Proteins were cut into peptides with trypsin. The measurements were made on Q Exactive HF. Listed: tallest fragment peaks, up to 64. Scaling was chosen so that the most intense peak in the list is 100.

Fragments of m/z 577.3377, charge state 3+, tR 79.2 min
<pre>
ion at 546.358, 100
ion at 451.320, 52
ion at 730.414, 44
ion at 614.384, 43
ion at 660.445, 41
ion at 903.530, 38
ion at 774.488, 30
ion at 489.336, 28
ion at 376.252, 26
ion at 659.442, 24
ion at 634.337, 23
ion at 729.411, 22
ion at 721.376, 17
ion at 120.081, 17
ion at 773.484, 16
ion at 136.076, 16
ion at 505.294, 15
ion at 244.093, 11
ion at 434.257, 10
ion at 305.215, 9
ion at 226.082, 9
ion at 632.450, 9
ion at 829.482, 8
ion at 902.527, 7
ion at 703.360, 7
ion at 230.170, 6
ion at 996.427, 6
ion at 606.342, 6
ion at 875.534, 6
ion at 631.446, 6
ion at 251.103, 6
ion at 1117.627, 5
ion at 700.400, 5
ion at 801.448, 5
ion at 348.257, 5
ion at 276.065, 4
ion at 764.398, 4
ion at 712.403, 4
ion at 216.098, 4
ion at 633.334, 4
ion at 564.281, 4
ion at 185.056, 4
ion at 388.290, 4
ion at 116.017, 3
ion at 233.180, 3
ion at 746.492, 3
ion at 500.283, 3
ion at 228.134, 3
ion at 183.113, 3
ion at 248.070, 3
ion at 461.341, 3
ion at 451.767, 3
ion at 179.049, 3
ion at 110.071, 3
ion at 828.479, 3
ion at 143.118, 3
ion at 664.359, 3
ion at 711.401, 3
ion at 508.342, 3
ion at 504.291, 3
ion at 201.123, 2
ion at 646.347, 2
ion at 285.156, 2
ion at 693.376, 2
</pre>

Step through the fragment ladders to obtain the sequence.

The precursor, m/z 577.3377 with charge state 3+, has neutral mass 1728.991 Da.

y series from the C-terminal end, starting value H2O + H+ (19.018):
y1 451.320: +432.302 = K(+304.21)
y2 614.384: +163.064 = Y
y3 729.411: +115.027 = D
y4 828.479: +99.068 = V
Step from the last y ion to MH+: 901.52 = a gap, left open

Stepping through the b ions from the N-terminus, beginning from a proton (1.007):
b1 376.252: +375.245 = A with the terminal +304.21
b2 489.336: +113.084 = L/I
b3 546.358: +57.022 = G
b4 659.442: +113.084 = L/I
b5 773.484: +114.042 = N
b6 902.527: +129.043 = E

The matching sequence is [TMTpro]-ALGLNEVDYK[TMTpro], which has a calculated mass of 1728.991 Da. Note that the steps do not separate L from I.

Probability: 99%
What each peak is:
immonium Y	136.076
int. NE-CO	216.098
int. NE-H2O	226.082
int. LN	228.134
int. NE	244.093
int. GLN	285.156
tag ion	305.215
a1	348.257
b1	376.252
y1	451.320
a2	461.341
b2	489.336
b3	546.358
y2	614.384
a4	631.446
b4	659.442
y3-H2O	711.401
y3	729.411
b5	773.484
y4	828.479
b6	902.527